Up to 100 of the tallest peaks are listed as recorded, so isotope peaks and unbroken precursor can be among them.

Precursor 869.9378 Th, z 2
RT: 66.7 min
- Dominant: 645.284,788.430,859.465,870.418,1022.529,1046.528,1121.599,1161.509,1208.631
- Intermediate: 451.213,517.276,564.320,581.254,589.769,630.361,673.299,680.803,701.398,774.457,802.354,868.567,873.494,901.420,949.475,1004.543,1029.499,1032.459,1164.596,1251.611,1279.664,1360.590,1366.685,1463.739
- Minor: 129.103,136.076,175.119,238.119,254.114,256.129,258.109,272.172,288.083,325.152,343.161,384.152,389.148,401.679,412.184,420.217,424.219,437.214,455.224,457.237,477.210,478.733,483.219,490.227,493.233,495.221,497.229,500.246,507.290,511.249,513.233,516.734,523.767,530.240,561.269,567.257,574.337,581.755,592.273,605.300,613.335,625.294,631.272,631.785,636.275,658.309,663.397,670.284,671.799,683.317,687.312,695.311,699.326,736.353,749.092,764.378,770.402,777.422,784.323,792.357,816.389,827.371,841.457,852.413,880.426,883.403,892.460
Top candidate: TSSPSASVYASALPASSR
Confidence: secure, 99%
Modified residues: none
Elemental formula: C73H119N21O28
Theoretical neutral mass: 1737.8533 Da
Error: +4.4 ppm
Explained intensity: 45%
Bonds covered: 13 of 17
Source protein: Uncharacterized protein (BN1205_029330, B9QMJ6)
Measured neutral mass: 1737.861 Da
Assignments: Imm-Y = 136.076 | y1 = 175.119 | int(PSA-18) = 238.119 | int(PSA) = 256.129 | b3-18 = 258.109 | int(SPSA) = 343.161 | y4 = 420.217 | y5-17 = 500.246 | b6-18 = 513.233 | y5 = 517.276 | y6-17 = 613.335 | y6 = 630.361 | b8-18 = 699.326 | y7 = 701.398 | y8 = 788.430 | y9-18 = 841.457 | y9 = 859.465 | y10 = 1022.529 | y11 = 1121.599 | y12 = 1208.631 | y13 = 1279.664 | y14 = 1366.685 | y15 = 1463.739

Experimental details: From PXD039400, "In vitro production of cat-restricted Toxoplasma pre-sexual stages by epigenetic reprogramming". Species listed for the study: Homo sapiens and Toxoplasma gondii RH. Conditions of this sample: strain: RH AP2XII-1 mAID / AP2XI-2 mAID; material: infected human foreskin fibroblast cells; genotype: AP2XII-1 and AP2XI-2 conditional double knockdown (auxin-inducible degron); treatment: indole-3-acetic acid (AP2 depletion); time: 48 h; medium: DMEM with 10% fetal bovine serum. Proteins were cut into peptides with trypsin. What were the spectra measured on? Q Exactive HF.